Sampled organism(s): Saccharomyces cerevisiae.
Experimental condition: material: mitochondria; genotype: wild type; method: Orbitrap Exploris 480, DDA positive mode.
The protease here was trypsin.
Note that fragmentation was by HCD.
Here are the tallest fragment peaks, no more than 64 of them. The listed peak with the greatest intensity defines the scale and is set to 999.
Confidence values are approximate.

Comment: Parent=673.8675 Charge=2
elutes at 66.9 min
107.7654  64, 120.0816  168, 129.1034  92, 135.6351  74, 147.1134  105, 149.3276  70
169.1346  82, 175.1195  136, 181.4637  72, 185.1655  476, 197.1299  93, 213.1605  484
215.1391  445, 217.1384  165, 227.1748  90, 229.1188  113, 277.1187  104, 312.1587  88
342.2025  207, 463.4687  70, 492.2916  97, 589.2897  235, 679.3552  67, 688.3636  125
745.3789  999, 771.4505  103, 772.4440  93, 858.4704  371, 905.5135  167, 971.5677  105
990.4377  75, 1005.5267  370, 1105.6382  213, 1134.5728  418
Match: LVEFIGVWNNR
P(correct): 0.99
Modifications: none | Intensity explained: 63% | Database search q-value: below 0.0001 | Protein's organism: Saccharomyces cerevisiae | Measured neutral mass: 1345.720 Da | Order taken from the database: L1-V2, W8-N10
Peak identities: F immonium at 120.0816; y(1) at 175.1195; a(2) at 185.1655; b(2) at 213.1605; int VE at 229.1188; int EF at 277.1187; b(3) at 342.2025; y(4) at 589.2897; y(5) at 688.3636; y(6) at 745.3789; y(7) at 858.4704; y(8) at 1005.5267; y(9) at 1134.5728